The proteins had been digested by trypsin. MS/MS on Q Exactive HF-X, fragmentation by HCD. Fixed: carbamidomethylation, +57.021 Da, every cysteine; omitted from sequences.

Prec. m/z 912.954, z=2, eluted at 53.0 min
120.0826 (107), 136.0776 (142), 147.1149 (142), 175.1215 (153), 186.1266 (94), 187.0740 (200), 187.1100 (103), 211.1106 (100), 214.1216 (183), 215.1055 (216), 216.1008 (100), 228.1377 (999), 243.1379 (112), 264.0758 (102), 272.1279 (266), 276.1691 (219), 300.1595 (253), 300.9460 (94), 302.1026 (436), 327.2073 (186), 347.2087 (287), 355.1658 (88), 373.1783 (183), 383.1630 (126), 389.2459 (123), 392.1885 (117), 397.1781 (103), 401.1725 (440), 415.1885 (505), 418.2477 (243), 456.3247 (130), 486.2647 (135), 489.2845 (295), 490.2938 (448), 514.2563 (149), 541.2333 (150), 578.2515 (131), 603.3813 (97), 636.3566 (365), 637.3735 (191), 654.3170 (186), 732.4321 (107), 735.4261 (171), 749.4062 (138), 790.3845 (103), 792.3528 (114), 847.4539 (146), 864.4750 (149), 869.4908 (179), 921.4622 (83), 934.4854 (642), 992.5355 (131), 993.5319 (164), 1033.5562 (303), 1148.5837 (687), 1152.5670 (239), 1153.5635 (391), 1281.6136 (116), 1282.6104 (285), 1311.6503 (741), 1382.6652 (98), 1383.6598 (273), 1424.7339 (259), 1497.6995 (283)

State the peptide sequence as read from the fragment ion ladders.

Precursor at m/z 912.954 and 2+, hence neutral mass 1823.893 Da.

With water plus a proton (19.018) as the starting point, the y ladder from the C-terminus reads:
y1 147.1149: +128.0971 = K
y3 389.2459: +242.1310 = a gap that could be E + L/I, or K + N
y4 490.2938: +101.0479 = T
y5 603.3813: +113.0875 = L/I
y7 847.4539: +244.0726 = a gap that could be D + E, or M(+15.99) + P
y8 934.4854: +87.0315 = S
y9 1033.5562: +99.0708 = V
y10 1148.5837: +115.0275 = D
y11 1311.6503: +163.0666 = Y
y12 1424.7339: +113.0836 = L/I
Interval from the last y ion to the full peptide (MH+): 400.17 = an unassigned stretch

Take a proton (1.007) as the start and read the b series from the N-terminus:
b2 215.1055: +214.0982 = a gap that could be D + V
b3 272.1279: +57.0224 = G
b4 401.1725: +129.0446 = E
b5 514.2563: +113.0838 = L/I
b7 792.3528: +278.0965 = a gap that could be D + Y, or F + M

Reading, N- to C-terminus: <gap 214.0982>GELYDVS<gap 244.0726>LT<gap 242.1310>K (unresolved stretches are given as masses). L stands for leucine or isoleucine, which have the same mass.

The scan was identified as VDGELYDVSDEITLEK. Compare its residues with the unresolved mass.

Gap 214.0982 -> VD (214.095)
Gap 244.0726 -> DE (244.070)
Gap 242.1310 -> LE (242.127)
The peptide's calculated mass is 1823.868 Da.

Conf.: 0.99
Marked peaks:
- Y immonium, 136.08
- y1, 147.11
- a2, 187.11
- b2, 215.11
- b3, 272.13
- internal GEL, 300.16
- internal DGE, 302.10
- a4, 373.18
- b4-H2O, 383.16
- y3, 389.25
- internal LYD, 392.19
- b4, 401.17
- internal DGEL, 415.19
- a5, 486.26
- y4, 490.29
- b5, 514.26
- y5, 603.38
- b7, 792.35
- y7, 847.45
- y8, 934.49
- y9, 1033.56
- y10, 1148.58
- y11, 1311.65
- y12, 1424.73